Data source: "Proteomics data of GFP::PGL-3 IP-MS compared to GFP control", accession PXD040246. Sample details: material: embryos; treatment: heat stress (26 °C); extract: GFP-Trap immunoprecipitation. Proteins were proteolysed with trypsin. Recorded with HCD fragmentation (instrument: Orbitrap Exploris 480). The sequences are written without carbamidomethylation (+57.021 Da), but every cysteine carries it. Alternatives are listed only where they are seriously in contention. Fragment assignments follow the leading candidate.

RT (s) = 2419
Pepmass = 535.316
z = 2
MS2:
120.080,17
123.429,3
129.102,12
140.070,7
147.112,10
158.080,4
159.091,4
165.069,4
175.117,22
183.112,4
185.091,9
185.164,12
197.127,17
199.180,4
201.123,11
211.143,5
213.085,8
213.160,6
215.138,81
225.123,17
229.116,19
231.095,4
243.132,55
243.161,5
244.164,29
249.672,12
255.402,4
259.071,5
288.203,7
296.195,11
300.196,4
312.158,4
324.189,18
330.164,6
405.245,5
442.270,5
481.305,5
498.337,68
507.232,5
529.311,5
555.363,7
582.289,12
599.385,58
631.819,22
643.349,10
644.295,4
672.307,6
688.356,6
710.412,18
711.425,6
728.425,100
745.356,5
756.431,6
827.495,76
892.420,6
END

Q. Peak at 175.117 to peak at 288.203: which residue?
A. Spacing 113.086 -> leucine or isoleucine (L/I), residue mass 113.084.

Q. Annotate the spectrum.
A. y1 +R (175.117), y2 +L (288.203), y4 +PI (498.337), y4 2+ (249.672), y5 +T (599.385), y5 2+ (300.196), y6 +E (728.425), y7 +V (827.495), b2 +EL (243.132), y6-H2O (710.412), y7-H2O 2+ (405.245), b2-H2O (225.123), b3-H2O (324.189), a2 (215.138), internal-LV-CO (185.164), internal-VE-CO (201.123), internal-PI (211.143), internal-ET-H2O (213.085), internal-LV (213.160), internal-VE (229.116), internal-ET (231.095), internal-VET (330.164)

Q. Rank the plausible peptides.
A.
* ELVETPILR (99%)

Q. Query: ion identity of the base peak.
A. The identity of the m/z 728.425 peak is y6: the last 6 residues (ETPILR), charge 1+.